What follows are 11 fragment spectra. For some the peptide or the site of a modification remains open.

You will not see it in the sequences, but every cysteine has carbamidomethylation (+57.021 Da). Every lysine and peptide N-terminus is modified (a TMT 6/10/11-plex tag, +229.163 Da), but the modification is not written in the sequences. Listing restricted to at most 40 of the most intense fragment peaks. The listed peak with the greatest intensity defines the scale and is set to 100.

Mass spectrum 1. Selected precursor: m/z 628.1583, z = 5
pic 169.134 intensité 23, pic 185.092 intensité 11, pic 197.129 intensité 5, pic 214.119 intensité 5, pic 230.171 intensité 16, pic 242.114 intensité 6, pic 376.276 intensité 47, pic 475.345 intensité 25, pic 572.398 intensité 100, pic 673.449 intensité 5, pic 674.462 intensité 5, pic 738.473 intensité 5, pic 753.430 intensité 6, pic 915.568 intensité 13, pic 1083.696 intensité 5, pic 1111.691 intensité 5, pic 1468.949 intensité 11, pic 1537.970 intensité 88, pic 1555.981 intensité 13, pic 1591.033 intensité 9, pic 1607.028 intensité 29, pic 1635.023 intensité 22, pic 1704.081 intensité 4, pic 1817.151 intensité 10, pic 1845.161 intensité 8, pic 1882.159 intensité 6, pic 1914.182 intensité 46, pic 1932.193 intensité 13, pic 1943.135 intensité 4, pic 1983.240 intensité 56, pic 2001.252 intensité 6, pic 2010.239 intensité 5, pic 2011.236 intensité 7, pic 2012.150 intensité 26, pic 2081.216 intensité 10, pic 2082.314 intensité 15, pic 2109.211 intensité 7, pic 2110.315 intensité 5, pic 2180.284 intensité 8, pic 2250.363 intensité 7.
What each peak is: 169.134 = int PV-28 | 185.092 = int SP | 197.129 = int PV | 230.171 = whole tag | 242.114 = int PSG | 376.276 = y1 | 475.345 = y2 | 572.398 = y3 | 673.449 = y4 | 674.462 = b2 | 738.473 = int PVKSP | 915.568 = b5 | 1083.696 = a7 | 1111.691 = b7 | 1468.949 = b8 | 1537.970 = b9-18 | 1555.981 = b9 | 1635.023 = b10-18 | 1845.161 = b12-18 | 1932.193 = b13-98 | 2012.150 = b13-18 | 2109.211 = b14-18
Peptide matches:
* KSPSGPVKSPPLS(+79.97)PVGT(+79.97)TPVK (45%)
* KSPSGPVKS(+79.97)PPLS(+79.97)PVGTTPVK (25%)
* KSPSGPVKS(+79.97)PPLSPVGT(+79.97)TPVK (20%)
* KSPSGPVKSPPLS(+79.97)PVGTT(+79.97)PVK (5%)
Localization is not certain.

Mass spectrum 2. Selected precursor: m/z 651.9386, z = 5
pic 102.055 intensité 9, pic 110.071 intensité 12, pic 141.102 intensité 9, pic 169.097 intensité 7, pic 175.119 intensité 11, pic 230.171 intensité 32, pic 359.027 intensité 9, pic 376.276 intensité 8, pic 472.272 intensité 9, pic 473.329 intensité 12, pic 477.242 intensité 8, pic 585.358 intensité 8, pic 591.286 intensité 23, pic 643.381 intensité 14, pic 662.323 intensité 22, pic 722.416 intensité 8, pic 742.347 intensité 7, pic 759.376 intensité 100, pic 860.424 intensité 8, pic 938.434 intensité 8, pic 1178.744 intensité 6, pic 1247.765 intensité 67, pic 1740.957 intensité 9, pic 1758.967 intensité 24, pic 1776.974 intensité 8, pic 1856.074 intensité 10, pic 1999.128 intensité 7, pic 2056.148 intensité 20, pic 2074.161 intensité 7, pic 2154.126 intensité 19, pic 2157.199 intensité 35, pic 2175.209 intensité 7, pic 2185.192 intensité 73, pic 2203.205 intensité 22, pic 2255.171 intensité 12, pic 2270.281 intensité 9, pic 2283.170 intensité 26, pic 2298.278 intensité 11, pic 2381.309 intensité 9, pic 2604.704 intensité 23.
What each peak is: 102.055 = imm E | 110.071 = imm H | 141.102 = int PA-28 | 169.097 = int PA | 175.119 = y1 | 230.171 = whole tag | 472.272 = b2 | 477.242 = y4 | 585.358 = b3 | 591.286 = y5 | 662.323 = y6 | 722.416 = b4 | 742.347 = y7-17 | 759.376 = y7 | 860.424 = y8 | 1178.744 = b6 | 1247.765 = b7-98 | 1999.128 = b14-98 | 2056.148 = b15-98 | 2154.126 = b15 | 2185.192 = b16-98 | 2255.171 = a16 | 2283.170 = b16 | 2298.278 = b17-98
Peptide matches:
* NQIHVKS(+79.97)PPREGSQGELTPANSQSR (90%)
* NQIHVKSPPREGS(+79.97)QGELTPANSQSR (10%)
Localization is not certain.
Monoisotopic mass: 3254.6563 Da

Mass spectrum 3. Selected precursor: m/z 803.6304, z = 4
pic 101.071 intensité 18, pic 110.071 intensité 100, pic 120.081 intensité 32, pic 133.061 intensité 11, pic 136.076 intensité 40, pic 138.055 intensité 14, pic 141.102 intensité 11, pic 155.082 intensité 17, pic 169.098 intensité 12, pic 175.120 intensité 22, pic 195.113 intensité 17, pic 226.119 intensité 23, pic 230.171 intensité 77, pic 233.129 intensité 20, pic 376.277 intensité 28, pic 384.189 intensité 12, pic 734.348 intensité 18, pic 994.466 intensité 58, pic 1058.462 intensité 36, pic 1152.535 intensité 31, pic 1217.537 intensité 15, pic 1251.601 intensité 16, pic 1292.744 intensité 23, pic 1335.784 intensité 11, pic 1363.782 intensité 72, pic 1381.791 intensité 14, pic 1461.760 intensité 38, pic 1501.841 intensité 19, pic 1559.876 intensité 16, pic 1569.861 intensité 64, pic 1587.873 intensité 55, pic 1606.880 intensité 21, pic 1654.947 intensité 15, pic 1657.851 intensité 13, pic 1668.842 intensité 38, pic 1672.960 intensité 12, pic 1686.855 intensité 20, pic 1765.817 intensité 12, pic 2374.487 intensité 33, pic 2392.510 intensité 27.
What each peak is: 110.071 = imm H | 120.081 = imm F | 136.076 = imm Y | 175.120 = y1 | 230.171 = whole tag | 384.189 = y3-17 | 734.348 = y6-64 | 994.466 = y8-64 | 1058.462 = y8 | 1381.791 = b9-98 | 1461.760 = b9-18 | 1686.855 = b11-17
Peptide matches:
* FFS(+79.97)SKTTAAHSLVGT(+79.97)PYYM(+15.99)SPER (10%)
* FFSS(+79.97)KTTAAHSLVGT(+79.97)PYYM(+15.99)SPER (5%)
* FFSSKTT(+79.97)AAHSLVGT(+79.97)PYYM(+15.99)SPER (5%)
* FFSSKT(+79.97)TAAHSLVGT(+79.97)PYYM(+15.99)SPER (5%)
* another sequence or form (75%)
Localization is not certain.

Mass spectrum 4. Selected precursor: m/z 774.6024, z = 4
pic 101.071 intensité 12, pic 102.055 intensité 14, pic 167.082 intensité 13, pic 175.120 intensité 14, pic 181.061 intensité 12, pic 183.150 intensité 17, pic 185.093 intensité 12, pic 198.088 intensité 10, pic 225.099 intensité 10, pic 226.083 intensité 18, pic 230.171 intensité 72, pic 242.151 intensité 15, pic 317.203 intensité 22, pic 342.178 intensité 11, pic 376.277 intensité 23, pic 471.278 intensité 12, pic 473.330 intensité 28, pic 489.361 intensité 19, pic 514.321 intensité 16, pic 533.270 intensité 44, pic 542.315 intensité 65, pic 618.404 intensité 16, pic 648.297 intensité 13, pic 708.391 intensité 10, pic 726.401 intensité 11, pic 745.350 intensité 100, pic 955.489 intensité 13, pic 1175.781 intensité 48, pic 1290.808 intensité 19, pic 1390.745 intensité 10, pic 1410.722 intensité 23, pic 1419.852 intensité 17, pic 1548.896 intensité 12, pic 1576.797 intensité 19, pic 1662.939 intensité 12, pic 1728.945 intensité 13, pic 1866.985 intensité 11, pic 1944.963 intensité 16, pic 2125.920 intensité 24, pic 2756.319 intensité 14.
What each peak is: 102.055 = imm E | 167.082 = int PS-18 | 175.120 = y1 | 185.093 = int PS | 230.171 = whole tag | 317.203 = b1 | 342.178 = y3-17 | 471.278 = b3 | 514.321 = a4 | 533.270 = y5 | 542.315 = b4 | 648.297 = y6 | 708.391 = b6-18 | 726.401 = b6 | 745.350 = y7 | 955.489 = y9 | 1410.722 = b13 | 1576.797 = b15-98
Peptide matches:
* SPGAPSAGEAEARPS(+79.97)PSTT(+79.97)PLPDSSPSR (55%)
* SPGAPSAGEAEARPS(+79.97)PS(+79.97)TTPLPDSSPSR (10%)
* SPGAPSAGEAEARPS(+79.97)PST(+79.97)TPLPDSSPSR (10%)
* SPGAPSAGEAEARPSPS(+79.97)TT(+79.97)PLPDSSPSR (5%)
* another sequence or form (20%)
Localization is not certain.

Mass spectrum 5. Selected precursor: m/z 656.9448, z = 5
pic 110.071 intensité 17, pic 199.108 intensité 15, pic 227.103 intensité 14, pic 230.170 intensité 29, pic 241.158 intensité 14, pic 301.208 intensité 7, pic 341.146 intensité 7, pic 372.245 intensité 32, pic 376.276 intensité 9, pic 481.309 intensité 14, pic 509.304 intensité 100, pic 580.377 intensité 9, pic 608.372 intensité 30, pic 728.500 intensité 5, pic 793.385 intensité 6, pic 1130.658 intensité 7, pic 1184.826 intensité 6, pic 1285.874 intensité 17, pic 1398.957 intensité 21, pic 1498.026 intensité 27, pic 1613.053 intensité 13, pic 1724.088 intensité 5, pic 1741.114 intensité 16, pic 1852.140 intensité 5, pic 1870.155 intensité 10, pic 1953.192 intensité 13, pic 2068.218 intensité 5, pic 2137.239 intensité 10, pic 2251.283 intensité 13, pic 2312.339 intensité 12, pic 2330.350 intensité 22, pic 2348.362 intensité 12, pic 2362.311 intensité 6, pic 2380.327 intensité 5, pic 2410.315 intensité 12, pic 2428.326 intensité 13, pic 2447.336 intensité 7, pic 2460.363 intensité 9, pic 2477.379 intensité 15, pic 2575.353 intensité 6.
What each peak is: 110.071 = imm H | 199.108 = int PE-28 | 227.103 = int PE | 230.170 = whole tag | 301.208 = b1 | 341.146 = int PEN | 372.245 = b2 | 376.276 = y1 | 481.309 = a3 | 509.304 = b3 | 580.377 = a4 | 608.372 = b4 | 728.500 = y4 | 1184.826 = y6 | 1285.874 = y7 | 1398.957 = y8 | 1498.026 = y9 | 1613.053 = y10 | 1724.088 = y11-17 | 1741.114 = y11 | 1852.140 = y12-18 | 1870.155 = y12 | 1953.192 = y13-98 | 2068.218 = y14-98 | 2575.353 = y18-98
Peptide matches:
* AAHVPENS(+79.97)DT(+79.97)EQDVLTVKPVRK (99%)
Monoisotopic mass: 3279.6874 Da | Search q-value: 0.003

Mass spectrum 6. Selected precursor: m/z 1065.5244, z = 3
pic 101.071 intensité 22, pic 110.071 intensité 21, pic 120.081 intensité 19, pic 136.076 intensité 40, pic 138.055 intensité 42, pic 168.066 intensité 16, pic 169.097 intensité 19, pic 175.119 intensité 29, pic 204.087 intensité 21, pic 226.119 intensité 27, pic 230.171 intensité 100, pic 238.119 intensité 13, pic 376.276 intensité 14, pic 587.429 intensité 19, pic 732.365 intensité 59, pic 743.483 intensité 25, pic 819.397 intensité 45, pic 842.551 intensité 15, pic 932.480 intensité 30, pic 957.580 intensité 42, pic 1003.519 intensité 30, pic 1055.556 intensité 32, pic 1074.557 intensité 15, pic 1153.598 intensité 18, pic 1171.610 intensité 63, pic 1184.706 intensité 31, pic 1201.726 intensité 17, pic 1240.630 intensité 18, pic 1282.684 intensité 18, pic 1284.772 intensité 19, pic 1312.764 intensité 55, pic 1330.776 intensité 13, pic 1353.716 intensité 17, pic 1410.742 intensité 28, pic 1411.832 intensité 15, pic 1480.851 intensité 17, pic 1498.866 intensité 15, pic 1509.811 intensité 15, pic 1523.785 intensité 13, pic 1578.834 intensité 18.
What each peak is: 101.071 = imm Q | 169.097 = int PA | 175.119 = y1 | 230.171 = whole tag | 587.429 = b1 | 732.365 = y7 | 743.483 = b3-98 | 819.397 = y8 | 842.551 = b4-98 | 932.480 = y9 | 957.580 = b5-98 | 1003.519 = y10 | 1055.556 = b5 | 1074.557 = y11 | 1153.598 = y12-18 | 1171.610 = y12 | 1184.706 = b7-98 | 1240.630 = y13-98 | 1282.684 = b7 | 1312.764 = b8-98 | 1353.716 = y14-98 | 1410.742 = b8 | 1411.832 = b9-98 | 1498.866 = b10-98 | 1509.811 = b9 | 1578.834 = b10-18
Peptide matches:
* KSS(+79.97)VDLNQVSM(+15.99)LS(+79.97)PAALSPASSSQR (65%)
* KS(+79.97)SVDLNQVSM(+15.99)LS(+79.97)PAALSPASSSQR (35%)
Localization is not certain.

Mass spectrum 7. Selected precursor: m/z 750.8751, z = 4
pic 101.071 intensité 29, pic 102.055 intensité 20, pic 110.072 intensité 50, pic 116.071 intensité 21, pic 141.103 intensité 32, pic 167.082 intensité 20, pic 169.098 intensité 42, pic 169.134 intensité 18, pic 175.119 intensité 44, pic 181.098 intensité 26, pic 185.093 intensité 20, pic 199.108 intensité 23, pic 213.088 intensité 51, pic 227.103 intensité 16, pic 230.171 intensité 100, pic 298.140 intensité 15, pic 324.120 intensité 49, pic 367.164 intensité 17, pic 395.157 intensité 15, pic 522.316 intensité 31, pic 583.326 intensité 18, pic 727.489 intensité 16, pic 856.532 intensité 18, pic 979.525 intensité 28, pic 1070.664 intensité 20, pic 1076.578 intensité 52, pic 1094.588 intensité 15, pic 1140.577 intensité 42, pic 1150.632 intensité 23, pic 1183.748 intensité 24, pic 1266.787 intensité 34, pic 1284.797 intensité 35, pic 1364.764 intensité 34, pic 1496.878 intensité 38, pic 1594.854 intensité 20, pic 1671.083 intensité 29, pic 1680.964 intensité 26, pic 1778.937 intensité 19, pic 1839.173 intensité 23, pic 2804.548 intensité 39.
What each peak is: 102.055 = imm E | 110.072 = imm H | 175.119 = y1 | 230.171 = whole tag | 522.316 = y4 | 727.489 = b3-98 | 856.532 = b4-98 | 1070.664 = b6-98 | 1140.577 = y10-98 | 1150.632 = b6-18 | 1183.748 = b7-98 | 1284.797 = b8-98 | 1364.764 = b8-18 | 1496.878 = b10-98 | 1594.854 = b10
Peptide matches:
* AKS(+79.97)ELTLTPDPAPPM(+15.99)AHS(+79.97)PLHR (80%)
* AKSELT(+79.97)LTPDPAPPM(+15.99)AHS(+79.97)PLHR (5%)
* another sequence or form (15%)
Localization is not certain.

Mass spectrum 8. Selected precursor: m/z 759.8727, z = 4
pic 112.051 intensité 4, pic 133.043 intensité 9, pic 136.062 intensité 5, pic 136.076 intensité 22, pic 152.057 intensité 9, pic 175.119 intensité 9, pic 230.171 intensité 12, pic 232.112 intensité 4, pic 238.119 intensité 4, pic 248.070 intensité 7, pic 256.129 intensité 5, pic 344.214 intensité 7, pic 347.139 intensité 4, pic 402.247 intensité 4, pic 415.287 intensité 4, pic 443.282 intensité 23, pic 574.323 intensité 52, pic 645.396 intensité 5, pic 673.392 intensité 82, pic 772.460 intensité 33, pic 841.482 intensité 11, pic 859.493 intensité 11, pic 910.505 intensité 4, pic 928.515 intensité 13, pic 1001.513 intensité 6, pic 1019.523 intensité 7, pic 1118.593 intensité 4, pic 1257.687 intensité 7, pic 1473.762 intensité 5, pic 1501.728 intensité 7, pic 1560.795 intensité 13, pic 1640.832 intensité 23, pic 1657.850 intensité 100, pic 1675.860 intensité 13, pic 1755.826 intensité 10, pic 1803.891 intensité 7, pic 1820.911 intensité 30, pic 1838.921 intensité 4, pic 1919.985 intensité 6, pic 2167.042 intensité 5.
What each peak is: 133.043 = imm C(cam) | 136.076 = imm Y | 175.119 = y1 | 230.171 = whole tag | 248.070 = int SC | 344.214 = b1 | 347.139 = int VSC | 402.247 = y3 | 415.287 = a2 | 443.282 = b2 | 574.323 = b3 | 645.396 = a4 | 673.392 = b4 | 772.460 = b5 | 841.482 = b6-18 | 859.493 = b6 | 1001.513 = b7-18 | 1019.523 = b7 | 1118.593 = b8 | 1257.687 = y9-98 | 1473.762 = y11-98 | 1560.795 = y12-98 | 1657.850 = y13-98 | 1755.826 = y13 | 1820.911 = y14-98 | 1919.985 = y15-98 | 2167.042 = y17-98
Peptide matches:
* NVMVVSCVYPSSEKNNSNS(+79.97)LNR (50%)
* NVMVVSCVYPSSEKNNS(+79.97)NSLNR (40%)
* NVMVVSCVYPSS(+79.97)EKNNSNSLNR (5%)
Localization is not certain.

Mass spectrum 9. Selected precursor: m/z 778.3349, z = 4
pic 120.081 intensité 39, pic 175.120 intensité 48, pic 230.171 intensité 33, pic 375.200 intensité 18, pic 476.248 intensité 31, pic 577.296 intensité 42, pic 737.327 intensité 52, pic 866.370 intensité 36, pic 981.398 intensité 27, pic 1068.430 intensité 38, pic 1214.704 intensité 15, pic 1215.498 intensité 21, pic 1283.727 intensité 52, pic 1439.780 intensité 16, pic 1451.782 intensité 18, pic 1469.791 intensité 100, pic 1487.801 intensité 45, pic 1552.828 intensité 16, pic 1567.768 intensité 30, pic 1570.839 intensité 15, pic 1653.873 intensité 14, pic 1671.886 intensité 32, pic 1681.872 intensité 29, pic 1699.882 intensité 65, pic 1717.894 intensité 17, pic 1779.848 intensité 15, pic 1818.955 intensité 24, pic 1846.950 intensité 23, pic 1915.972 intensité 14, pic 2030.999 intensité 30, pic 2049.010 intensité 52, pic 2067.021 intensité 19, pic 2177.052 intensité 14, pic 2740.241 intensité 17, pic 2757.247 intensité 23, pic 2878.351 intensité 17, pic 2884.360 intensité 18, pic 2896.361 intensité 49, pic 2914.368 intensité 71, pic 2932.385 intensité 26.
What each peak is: 120.081 = imm F | 175.120 = y1 | 230.171 = whole tag | 375.200 = y3 | 476.248 = y4 | 577.296 = y5 | 737.327 = y6 | 866.370 = y7 | 981.398 = y8 | 1068.430 = y9 | 1214.704 = b7-98 | 1215.498 = y10 | 1487.801 = b10-98 | 1567.768 = b10-18
Peptide matches:
* S(+79.97)NNSRKSSADT(+79.97)EFSDECTTAER (30%)
* S(+79.97)NNSRKSS(+79.97)ADTEFSDECTTAER (30%)
* S(+79.97)NNSRKS(+79.97)SADTEFSDECTTAER (5%)
* SNNSRKS(+79.97)S(+79.97)ADTEFSDECTTAER (5%)
* another sequence or form (30%)
Localization is not certain.

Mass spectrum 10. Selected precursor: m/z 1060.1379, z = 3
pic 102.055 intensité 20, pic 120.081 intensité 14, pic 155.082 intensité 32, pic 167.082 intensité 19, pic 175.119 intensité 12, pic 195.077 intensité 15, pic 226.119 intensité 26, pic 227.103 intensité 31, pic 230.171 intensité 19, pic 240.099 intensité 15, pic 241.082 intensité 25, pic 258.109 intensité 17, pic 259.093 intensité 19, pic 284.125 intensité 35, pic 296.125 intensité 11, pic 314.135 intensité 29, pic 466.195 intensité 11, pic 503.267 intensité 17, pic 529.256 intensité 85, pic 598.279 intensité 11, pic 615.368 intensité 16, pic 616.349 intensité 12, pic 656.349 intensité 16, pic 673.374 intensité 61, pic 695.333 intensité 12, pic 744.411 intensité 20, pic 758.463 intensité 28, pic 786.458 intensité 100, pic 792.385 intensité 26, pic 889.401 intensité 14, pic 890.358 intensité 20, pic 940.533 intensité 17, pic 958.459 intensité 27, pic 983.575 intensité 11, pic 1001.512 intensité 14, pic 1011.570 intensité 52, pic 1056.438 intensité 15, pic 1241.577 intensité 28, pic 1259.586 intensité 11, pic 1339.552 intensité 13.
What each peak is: 102.055 = imm E | 155.082 = int PG | 175.119 = y1 | 226.119 = int PGA | 227.103 = int PE | 230.171 = whole tag | 284.125 = int PGE | 296.125 = int PES-18 | 314.135 = int PES | 503.267 = b3 | 529.256 = y4 | 598.279 = y5-98 | 616.349 = b4 | 673.374 = b5 | 695.333 = y6-98 | 758.463 = a6 | 786.458 = b6 | 792.385 = y7-98 | 890.358 = y7 | 940.533 = b8 | 983.575 = a9 | 1011.570 = b9 | 1056.438 = y9-98 | 1339.552 = y12-98
Peptide matches:
* SGELGLPGAPESSTASAPGEPS(+79.97)PPS(+79.97)PPCR (85%)
* another sequence or form (15%)
Monoisotopic mass: 3177.3930 Da | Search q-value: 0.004

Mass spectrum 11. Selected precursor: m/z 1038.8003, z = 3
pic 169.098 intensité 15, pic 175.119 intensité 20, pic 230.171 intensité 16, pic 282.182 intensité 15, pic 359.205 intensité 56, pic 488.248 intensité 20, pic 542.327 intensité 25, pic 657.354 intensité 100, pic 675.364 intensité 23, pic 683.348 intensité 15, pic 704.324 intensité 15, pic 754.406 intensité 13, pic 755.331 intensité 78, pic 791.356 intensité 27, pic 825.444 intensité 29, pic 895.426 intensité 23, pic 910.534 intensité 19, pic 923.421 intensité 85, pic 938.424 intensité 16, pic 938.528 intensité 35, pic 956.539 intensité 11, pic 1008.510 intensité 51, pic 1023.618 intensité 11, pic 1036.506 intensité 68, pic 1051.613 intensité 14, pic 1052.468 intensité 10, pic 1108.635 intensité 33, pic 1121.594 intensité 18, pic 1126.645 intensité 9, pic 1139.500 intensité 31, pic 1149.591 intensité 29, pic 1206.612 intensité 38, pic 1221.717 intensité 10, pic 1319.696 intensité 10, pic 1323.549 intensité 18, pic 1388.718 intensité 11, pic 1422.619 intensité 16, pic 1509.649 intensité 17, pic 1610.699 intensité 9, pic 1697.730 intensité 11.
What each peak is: 169.098 = int PA | 175.119 = y1 | 230.171 = whole tag | 282.182 = int PAL | 359.205 = y3 | 488.248 = y4 | 542.327 = b3-98 | 657.354 = b4-98 | 704.324 = y6 | 754.406 = b5-98 | 755.331 = b4 | 791.356 = y7 | 825.444 = b6-98 | 895.426 = a6 | 923.421 = b6 | 938.424 = y8 | 938.528 = b7-98 | 1008.510 = a7 | 1036.506 = b7 | 1051.613 = b8-98 | 1052.468 = y9 | 1108.635 = b9-98 | 1121.594 = a8 | 1139.500 = y10 | 1149.591 = b8 | 1206.612 = b9 | 1221.717 = b10-98 | 1319.696 = b10 | 1323.549 = y12-98 | 1388.718 = b11-18 | 1422.619 = y13-98 | 1509.649 = y14-98 | 1610.699 = y15-98 | 1697.730 = y16-98
Peptide matches:
* RSS(+79.97)DPALIGLSTSVS(+79.97)DSNFSSEEPSR (50%)
* RS(+79.97)SDPALIGLSTSVS(+79.97)DSNFSSEEPSR (45%)
Localization is not certain.

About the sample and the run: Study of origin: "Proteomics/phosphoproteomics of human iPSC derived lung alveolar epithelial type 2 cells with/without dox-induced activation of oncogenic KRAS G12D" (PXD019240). Derived from Homo sapiens. Digestion of the proteins employed trypsin. Note that the instrument was Q Exactive HF-X. Fragment m/z values are singly charged equivalents where a charge could be assigned, and as recorded otherwise.